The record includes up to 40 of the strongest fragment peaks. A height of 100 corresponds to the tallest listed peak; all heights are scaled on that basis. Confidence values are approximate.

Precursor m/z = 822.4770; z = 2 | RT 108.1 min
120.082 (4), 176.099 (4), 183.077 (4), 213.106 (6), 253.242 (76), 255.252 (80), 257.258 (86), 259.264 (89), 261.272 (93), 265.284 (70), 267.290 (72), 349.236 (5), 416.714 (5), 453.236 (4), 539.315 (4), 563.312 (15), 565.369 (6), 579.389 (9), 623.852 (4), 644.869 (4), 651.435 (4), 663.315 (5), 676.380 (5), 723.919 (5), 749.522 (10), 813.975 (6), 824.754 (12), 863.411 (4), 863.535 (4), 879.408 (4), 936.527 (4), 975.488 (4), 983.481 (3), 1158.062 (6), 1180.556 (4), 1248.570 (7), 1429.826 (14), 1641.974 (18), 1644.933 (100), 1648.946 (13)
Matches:
- (tmtpro)-EELFIEQK(tmtpro) 0.90
Calculated monoisotopic mass: 1642.9427 Da | Precursor error: -2.0 ppm | Intensity explained: 3% | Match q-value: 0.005 | Neutral mass: 1642.939 Da | Stretches of unproven order: E1-L3, F4-I5, Q7-K8
Marked peaks:
120.082 immonium F
579.389 y2
676.380 b3
813.975 precursor-NH3 2+
936.527 b5

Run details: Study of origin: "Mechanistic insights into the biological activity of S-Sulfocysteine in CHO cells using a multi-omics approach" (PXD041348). The specimen is from Cricetulus griseus. Conditions of this sample: run type: fraction series; strain: CHO-K1 GS; material: cells; extract: tryptic peptides, high pH reversed-phase fraction; fraction: fraction 2. Protease for the digest: trypsin. Tandem mass spectra were obtained on timsTOF Pro.